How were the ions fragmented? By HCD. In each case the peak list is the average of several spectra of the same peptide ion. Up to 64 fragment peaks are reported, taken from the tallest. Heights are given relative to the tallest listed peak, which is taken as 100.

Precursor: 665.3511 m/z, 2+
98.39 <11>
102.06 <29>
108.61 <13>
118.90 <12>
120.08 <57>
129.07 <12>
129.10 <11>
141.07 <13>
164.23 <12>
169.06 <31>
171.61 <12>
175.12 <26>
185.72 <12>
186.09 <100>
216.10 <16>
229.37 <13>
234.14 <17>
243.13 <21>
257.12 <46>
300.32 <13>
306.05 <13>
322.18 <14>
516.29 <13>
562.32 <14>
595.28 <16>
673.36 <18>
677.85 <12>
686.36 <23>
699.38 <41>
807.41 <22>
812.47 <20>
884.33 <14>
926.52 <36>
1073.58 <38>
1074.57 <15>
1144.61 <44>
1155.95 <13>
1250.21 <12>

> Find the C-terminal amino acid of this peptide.
Residue: arginine (R).

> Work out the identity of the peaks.
175.12 → y1 +R
322.18 → y2 +F
699.38 → y5 +TLY
812.47 → y6 +L
926.52 → y7 +N
1073.58 → y8 +F
1144.61 → y9 +A
186.09 → b2 +GQ
257.12 → b3 +A
169.06 → b2-NH3
120.08 → imm. F
1074.57 → y8 M+1

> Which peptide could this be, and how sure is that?
GQAFNLTLYFR
Confidence: 99%

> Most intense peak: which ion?
The peak at m/z 186.09 belongs to b2, i.e. the first 2 residues (GQ), charge 1+.

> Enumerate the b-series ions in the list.
b2 and b3.

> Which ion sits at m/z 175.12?
m/z 175.12 corresponds to y1, i.e. the last residue (R), charge 1+.

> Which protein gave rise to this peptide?
Protein-glutamine gamma-glutamyltransferase 5 (TGM5, O43548), residues 36 to 46.